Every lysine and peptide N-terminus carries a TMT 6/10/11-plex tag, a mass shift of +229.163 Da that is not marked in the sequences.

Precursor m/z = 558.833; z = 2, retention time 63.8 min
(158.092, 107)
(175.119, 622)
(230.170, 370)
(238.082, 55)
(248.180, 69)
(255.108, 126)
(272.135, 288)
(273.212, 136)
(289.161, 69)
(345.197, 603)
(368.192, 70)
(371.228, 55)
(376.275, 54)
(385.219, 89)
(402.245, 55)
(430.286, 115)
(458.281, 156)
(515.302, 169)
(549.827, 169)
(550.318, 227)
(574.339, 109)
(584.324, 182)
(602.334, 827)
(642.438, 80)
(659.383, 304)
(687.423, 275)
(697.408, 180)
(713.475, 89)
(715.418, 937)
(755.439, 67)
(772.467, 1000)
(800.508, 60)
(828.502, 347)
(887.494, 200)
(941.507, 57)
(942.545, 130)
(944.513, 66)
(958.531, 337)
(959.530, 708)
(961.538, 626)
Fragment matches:
158.09	y1-NH3
175.12	y1
230.17	cleaved tag
272.14	y2-NH3
289.16	y2
345.20	b1
371.23	int(IGSL)
385.22	y3-NH3
402.25	y3
430.29	a2
458.28	b2
515.30	b3
549.83	prec-H2O^2
550.32	prec-NH3^2
574.34	a4
584.32	b4-H2O
602.33	b4
659.38	y6
687.42	a5
697.41	b5-H2O
715.42	b5
755.44	y7-NH3
772.47	y7
800.51	a6
828.50	b6
942.55	b7
Ranking: {"DIGSLLNR": 0.99}
Modified residues: only the fixed ones
Formula: C45[13C]4H86N13[15N]O15
Calculated mass: 1115.6502 Da
Bond coverage: 7 of 7
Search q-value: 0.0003
Source protein: Arginine-hydroxylase NDUFAF5, mitochondrial (Dmel\CG8067, Q7K1S1)
Measured neutral mass: 1115.651 Da
Residues whose order the peaks leave open: none

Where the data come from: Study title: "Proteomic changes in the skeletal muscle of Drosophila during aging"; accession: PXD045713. Sample: Drosophila melanogaster. Sample details: run type: fraction series; strain: w1118; material: thorax (skeletal muscle), male; mixed conditions: age 1 week and 8 weeks; fraction: 1. Proteins were cut into peptides with trypsin. Note that the data were acquired on Orbitrap Fusion with HCD fragmentation.